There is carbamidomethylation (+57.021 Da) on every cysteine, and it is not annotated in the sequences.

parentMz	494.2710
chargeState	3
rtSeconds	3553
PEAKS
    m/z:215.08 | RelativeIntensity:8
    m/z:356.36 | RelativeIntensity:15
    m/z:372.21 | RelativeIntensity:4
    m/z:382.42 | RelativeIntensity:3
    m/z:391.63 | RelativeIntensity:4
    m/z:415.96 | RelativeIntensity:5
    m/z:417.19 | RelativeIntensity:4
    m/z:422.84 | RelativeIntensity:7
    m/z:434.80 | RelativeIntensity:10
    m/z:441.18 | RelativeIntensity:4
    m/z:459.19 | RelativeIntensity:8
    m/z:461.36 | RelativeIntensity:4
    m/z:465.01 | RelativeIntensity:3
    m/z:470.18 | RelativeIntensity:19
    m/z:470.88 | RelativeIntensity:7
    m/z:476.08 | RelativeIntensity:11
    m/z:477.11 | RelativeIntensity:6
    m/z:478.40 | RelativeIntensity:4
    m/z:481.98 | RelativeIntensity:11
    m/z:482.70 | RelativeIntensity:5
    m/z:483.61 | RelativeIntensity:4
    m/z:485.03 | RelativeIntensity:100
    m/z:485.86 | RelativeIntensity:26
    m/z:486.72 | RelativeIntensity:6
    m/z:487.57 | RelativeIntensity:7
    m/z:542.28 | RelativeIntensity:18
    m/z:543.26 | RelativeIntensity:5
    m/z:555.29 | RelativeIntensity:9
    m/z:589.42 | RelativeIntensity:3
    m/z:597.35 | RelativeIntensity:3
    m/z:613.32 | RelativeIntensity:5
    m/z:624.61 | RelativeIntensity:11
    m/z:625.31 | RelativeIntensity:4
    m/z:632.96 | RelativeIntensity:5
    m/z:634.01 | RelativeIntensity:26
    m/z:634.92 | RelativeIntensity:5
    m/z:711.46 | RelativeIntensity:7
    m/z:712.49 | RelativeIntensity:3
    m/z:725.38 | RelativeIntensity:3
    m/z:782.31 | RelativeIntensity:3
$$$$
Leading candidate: ITPADVEAAAGIQPK (0.90)
PTMs: none | Explained intensity: 59% | Bonds covered: 6 of 14 | Observed mass: 1479.791 Da
Interpreted peaks:
215.08: b2
372.21: y3
434.80: b9++
470.18: b10++ or a5
485.03: y4
485.86: y4 isotope
542.28: y5
543.26: y5 isotope
555.29: b12++
597.35: b6
613.32: y6
634.01: y13++

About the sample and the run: Proteins were proteolysed with trypsin. Spectra were acquired by CID fragmentation. The fragment scans are low resolution (about ±0.5 m/z).